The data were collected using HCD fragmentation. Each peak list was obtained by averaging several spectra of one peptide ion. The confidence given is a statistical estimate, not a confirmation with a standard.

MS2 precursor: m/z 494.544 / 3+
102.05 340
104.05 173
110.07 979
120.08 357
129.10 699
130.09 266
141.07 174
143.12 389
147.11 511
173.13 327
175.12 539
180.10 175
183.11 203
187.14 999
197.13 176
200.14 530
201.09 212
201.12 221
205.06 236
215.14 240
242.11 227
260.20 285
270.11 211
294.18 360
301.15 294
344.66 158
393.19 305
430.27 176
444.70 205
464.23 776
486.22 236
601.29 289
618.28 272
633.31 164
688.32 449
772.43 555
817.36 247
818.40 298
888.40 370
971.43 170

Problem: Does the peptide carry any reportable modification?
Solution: Yes. Modification entry: oxidation on M1 and oxidation on M5.

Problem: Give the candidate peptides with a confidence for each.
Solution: M(+15.99)GELM(+15.99)AESHASMR
Reliability: confident, 99%

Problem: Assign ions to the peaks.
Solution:
E immonium 102.05
M immonium 104.05
H immonium 110.07
b2-CH4SO 141.07
y1 175.12
b2 205.06
b3-CH4SO 270.11
y5++ 301.15
y6++ 344.66
y3 393.19
y8++ 444.70
y4 464.23
y5 601.29
y6 688.32
y7 817.36
y8 888.40
y9-CH4SO 971.43

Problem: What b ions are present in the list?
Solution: b2.

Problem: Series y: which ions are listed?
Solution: y1, y3, y4, y5, y6, y7 and y8.

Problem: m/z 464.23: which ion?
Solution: Ion: y4. m/z: 464.23. Corresponds to the last 4 residues (ASMR), charge 1+.